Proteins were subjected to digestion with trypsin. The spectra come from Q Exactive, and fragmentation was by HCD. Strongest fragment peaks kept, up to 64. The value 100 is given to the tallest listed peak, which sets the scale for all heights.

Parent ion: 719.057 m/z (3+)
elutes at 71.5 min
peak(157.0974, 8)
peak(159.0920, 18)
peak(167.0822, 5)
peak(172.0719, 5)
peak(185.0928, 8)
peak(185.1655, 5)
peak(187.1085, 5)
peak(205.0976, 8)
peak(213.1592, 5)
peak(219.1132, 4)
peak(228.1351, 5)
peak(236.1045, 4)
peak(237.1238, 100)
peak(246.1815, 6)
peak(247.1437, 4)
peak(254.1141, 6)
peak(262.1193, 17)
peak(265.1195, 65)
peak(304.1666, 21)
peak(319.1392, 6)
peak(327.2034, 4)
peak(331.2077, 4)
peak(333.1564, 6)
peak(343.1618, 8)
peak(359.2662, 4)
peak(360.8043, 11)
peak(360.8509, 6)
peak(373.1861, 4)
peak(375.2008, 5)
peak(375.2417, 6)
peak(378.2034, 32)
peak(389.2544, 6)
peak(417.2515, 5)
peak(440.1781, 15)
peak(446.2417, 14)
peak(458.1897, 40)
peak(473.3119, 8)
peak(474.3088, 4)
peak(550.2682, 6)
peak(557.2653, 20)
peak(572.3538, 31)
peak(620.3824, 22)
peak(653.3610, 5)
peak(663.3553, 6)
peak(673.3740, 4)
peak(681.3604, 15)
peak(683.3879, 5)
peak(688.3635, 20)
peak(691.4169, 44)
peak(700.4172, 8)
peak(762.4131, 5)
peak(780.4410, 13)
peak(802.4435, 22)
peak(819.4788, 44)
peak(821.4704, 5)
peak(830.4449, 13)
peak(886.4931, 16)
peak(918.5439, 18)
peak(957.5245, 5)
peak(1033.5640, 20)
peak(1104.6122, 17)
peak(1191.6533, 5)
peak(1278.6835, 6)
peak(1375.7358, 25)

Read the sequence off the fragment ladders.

A precursor at m/z 719.057 with charge 3+ means a neutral mass of 2154.149 Da.

y-ion ladder, read starting at the C-terminus, from H2O plus a proton (19.018):
y2 246.1815: +227.1637 = a gap that fits K + V (order open)
y3 359.2662: +113.0847 = L/I
y4 473.3119: +114.0457 = N
y5 620.3824: +147.0705 = F
y6 691.4169: +71.0345 = A
y7 819.4788: +128.0619 = Q
y8 918.5439: +99.0651 = V
y9 1033.5640: +115.0201 = D
y10 1104.6122: +71.0482 = A
y11 1191.6533: +87.0411 = S
y12 1278.6835: +87.0302 = S
y13 1375.7358: +97.0523 = P
The whole peptide (MH+) lies 779.42 above the last y ion, matching a gap, left open

Starting from a proton (1.007), the b series reads from the N-terminus:
b2 265.1195: +264.1122 = a gap that fits T + Y (order open)
b3 378.2034: +113.0839 = L/I
b? 681.3604: +303.1570 = a gap that fits F + R (order open)
b? 780.4410: +99.0806 = V

Together the steps give <gap 264.1122>L<gap 303.1570>VPSSADVQAFNL<gap 227.1637>, with each open stretch written as its mass. Any L could be I.

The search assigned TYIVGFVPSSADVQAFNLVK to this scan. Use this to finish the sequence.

Gap 264.1122 -> TY (264.111)
Gap 303.1570 -> VGF (303.158)
Gap 227.1637 -> VK (227.163)
Peptide mass: 2154.136 Da (calculated).

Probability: 99%
Fragment matches:
157.0974 → int(VG)
167.0822 → int(PS-H2O)
185.0928 → int(PS)
185.1655 → int(IV-CO)
205.0976 → int(GF)
213.1592 → int(IV)
219.1132 → int(AF)
228.1351 → int(VQ)
237.1238 → a2
246.1815 → y2
247.1437 → int(FV)
262.1193 → int(FN)
265.1195 → b2
304.1666 → int(VGF)
327.2034 → int(NLV)
333.1564 → int(AFN)
343.1618 → int(DVQ)
359.2662 → y3
378.2034 → b3
417.2515 → int(IVGF)
446.2417 → int(VQAF)
458.1897 → int(PSSAD)
473.3119 → y4
620.3824 → y5
663.3553 → b6-H2O
681.3604 → b6
688.3635 → y13++
691.4169 → y6
762.4131 → b7-H2O
780.4410 → b7
802.4435 → y7-NH3
819.4788 → y7
918.5439 → y8
1033.5640 → y9
1104.6122 → y10
1191.6533 → y11
1278.6835 → y12
1375.7358 → y13